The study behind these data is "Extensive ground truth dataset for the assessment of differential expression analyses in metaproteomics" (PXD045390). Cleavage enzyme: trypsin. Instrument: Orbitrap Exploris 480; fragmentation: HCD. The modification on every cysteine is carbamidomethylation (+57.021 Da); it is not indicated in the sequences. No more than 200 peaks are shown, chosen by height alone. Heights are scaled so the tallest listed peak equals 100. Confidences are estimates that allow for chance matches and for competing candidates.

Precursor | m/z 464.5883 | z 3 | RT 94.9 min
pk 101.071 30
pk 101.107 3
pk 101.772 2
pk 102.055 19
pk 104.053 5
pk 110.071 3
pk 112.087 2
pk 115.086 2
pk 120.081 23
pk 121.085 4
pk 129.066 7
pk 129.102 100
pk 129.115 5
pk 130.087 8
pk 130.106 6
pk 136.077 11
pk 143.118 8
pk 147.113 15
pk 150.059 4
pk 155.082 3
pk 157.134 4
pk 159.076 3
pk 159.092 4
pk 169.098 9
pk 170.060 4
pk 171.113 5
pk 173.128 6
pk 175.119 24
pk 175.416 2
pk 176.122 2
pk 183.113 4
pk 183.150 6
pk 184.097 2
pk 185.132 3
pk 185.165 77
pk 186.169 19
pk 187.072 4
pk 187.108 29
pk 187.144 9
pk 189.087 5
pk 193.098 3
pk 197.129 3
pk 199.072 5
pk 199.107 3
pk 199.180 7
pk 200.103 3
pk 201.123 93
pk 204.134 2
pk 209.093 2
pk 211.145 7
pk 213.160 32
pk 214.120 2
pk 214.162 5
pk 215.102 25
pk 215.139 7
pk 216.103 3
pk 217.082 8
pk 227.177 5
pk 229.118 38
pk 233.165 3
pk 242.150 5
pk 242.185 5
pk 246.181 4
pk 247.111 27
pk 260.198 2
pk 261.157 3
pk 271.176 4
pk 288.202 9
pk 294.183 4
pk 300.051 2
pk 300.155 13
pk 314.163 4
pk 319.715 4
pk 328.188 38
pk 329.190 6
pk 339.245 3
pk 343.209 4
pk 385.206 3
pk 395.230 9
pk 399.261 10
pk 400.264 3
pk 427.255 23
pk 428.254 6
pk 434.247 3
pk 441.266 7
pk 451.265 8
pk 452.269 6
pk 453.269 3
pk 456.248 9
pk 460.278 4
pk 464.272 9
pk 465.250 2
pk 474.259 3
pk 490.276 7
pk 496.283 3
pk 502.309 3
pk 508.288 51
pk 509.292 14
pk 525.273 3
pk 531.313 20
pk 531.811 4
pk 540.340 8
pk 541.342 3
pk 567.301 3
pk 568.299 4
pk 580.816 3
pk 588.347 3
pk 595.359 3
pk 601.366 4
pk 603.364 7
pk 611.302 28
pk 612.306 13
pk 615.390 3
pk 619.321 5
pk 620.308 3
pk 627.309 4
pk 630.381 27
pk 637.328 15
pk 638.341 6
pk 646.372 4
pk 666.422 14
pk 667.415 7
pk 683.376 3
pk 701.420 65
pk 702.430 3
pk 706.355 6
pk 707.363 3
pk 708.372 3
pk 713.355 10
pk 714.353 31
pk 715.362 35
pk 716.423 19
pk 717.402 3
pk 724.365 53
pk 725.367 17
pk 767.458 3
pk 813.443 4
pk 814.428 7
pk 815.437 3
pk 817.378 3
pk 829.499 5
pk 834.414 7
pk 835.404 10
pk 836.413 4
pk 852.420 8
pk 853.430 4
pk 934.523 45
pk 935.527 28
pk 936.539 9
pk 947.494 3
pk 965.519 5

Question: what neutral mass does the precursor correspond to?
1390.743 Da, calculated as (m/z − 1.00728) × 3.

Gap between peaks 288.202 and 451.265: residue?
The peaks are 163.063 apart, matching tyrosine (Y) with residue mass 163.063.

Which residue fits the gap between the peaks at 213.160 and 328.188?
The two peaks differ by 115.028; this matches aspartate (D), residue mass 115.027.

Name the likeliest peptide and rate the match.
VLDVLQSEGYIR
Certainty: 99%

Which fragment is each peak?
101.071 [imm(Q)], 102.055 [imm(E)], 112.087 [imm(R-NH3)], 129.115 [imm(R)], 136.077 [imm(Y)], 175.119 [y(1)], 176.122 [y(1) 13C], 185.165 [a(2)], 186.169 [a(2) 13C], 213.160 [b(2)], 214.162 [b(2) 13C], 271.176 [y(2)-NH3], 288.202 [y(2)], 328.188 [b(3)], 329.190 [b(3) 13C], 399.261 [a(4)], 400.264 [a(4) 13C], 427.255 [b(4)], 451.265 [y(3)], 456.248 [int DVLQ], 490.276 [y(4)-H2O], 508.288 [y(4)], 509.292 [y(4) 13C], 540.340 [b(5)], 541.342 [b(5) 13C], 619.321 [y(5)-H2O], 620.308 [y(5)-NH3], 637.328 [y(5)], 638.341 [y(11)-NH3²⁺], 706.355 [y(6)-H2O], 707.363 [y(6)-H2O 13C], 708.372 [y(6)-H2O 13C2], 724.365 [y(6)], 725.367 [y(6) 13C], 834.414 [y(7)-H2O], 835.404 [y(7)-NH3], 836.413 [y(7)-NH3 13C], 852.420 [y(7)], 853.430 [y(7) 13C], 947.494 [y(8)-H2O]
Probable second peptide in the scan: VDLKPLISETFK (3+, m/z 463.94): 147.113 [y(1)], 215.102 [b(2)], 294.183 [y(2)], 395.230 [y(3)], 611.302 [y(5)], 666.422 [b(6)], 934.523 [y(8)]